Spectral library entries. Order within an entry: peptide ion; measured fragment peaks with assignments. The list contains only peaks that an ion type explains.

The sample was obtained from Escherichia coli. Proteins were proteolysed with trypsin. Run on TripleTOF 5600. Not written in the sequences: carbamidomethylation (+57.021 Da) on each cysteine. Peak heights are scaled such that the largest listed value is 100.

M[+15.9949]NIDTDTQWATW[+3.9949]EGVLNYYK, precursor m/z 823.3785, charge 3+
picco 935.366: 100 b8
picco 985.500: 66 y8
picco 1175.583: 62 y9
picco 1347.677: 53 y11
picco 375.175: 50 b3
picco 700.372: 38 y5
picco 1259.608: 37 y10-17
picco 1276.599: 37 y10
picco 490.192: 28 b4
picco 310.178: 25 y2
picco 347.175: 25 a3
picco 706.283: 25 b6
picco 967.506: 25 y8-18
picco 1121.476: 25 b9
ID confidence: probable